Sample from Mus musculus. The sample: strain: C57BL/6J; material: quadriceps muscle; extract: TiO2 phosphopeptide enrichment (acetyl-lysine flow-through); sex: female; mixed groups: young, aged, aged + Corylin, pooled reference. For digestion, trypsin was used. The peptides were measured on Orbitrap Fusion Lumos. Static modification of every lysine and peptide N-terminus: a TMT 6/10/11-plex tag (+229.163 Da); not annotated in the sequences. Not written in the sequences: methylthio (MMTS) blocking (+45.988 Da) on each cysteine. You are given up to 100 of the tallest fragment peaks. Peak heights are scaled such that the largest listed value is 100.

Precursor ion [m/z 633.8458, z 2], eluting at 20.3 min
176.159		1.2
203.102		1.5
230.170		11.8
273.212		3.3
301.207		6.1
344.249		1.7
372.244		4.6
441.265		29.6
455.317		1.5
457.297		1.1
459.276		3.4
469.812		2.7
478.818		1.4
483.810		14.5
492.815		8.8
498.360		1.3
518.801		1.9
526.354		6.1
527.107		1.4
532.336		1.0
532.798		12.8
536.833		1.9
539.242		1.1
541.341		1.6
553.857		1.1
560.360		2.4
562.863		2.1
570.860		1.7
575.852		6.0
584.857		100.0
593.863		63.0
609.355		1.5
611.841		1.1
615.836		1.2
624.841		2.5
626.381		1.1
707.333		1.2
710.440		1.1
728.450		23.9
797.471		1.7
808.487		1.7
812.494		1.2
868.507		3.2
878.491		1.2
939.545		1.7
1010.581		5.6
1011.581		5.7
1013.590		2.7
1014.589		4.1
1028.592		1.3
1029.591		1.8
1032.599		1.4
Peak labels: 203.102 [y2] | 230.170 [cleaved tag] | 273.212 [a1] | 301.207 [b1] | 344.249 [a2] | 372.244 [b2] | 441.265 [b3-H3PO4] | 455.317 [internal KP] | 483.810 [b6-H3PO4++] | 526.354 [internal PAK] | 532.336 [b7-H3PO4++] | 532.798 [b6++] | 539.242 [b3] | 560.360 [y3] | 584.857 [precursor-H3PO4++] | 609.355 [b5-H3PO4] | 624.841 [precursor-H2O++] | 707.333 [b5] | 710.440 [y5-H2O] | 728.450 [y5] | 797.471 [y6-H3PO4] | 868.507 [y7-H3PO4]
Match: AAS(+79.97)PAKPS (99%)
Molecular formula: C47[13C]8H94N11[15N]2O18P | Calculated mass: 1265.6786 Da | Precursor mass error: -1.3 ppm | Backbone bonds with an ion: 5 of 7 | Protein: Synaptopodin (Synpo, Q8CC35) | Precursor neutral mass: 1265.677 Da | Cleavage: one end was not made by the enzyme | Order taken from the database: P4-A5, P7-S8